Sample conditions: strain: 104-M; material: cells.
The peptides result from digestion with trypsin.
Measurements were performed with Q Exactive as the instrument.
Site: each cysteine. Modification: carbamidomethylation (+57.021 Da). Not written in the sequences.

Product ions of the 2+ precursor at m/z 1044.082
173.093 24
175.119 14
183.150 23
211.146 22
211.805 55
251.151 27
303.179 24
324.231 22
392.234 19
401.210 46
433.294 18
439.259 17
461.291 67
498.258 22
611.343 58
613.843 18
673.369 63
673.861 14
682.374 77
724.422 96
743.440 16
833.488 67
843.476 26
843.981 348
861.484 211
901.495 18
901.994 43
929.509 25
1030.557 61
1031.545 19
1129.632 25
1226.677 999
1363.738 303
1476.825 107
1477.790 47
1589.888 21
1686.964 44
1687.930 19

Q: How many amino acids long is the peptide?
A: Residue count: 20.

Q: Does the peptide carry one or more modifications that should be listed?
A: None.

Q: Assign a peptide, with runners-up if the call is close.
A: TALDPILHPVTGEVIVEAGR
Est. probability: 0.99

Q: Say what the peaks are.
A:
| m/z | ion |
|---|---|
| 173.09 | b2 |
| 175.12 | y1 |
| 183.15 | int. PI-CO |
| 211.15 | int. PI |
| 251.15 | int. LH |
| 303.18 | y3 |
| 324.23 | int. PIL |
| 401.21 | b4 |
| 439.26 | int. LDPI |
| 461.29 | int. PILH |
| 498.26 | b5 |
| 611.34 | b6 |
| 613.84 | y12^2 |
| 673.37 | y13-H2O^2 |
| 673.86 | y13-NH3^2 |
| 682.37 | y13^2 |
| 724.42 | b7 |
| 743.44 | y7 |
| 833.49 | a8 |
| 843.48 | b8-H2O |
| 843.98 | y16^2 |
| 861.48 | b8 |
| 901.50 | y17^2 |
| 929.51 | y9 |
| 1030.56 | y10 |
| 1129.63 | y11 |
| 1226.68 | y12 |
| 1363.74 | y13 |
| 1476.83 | y14 |
| 1589.89 | y15 |
| 1686.96 | y16 |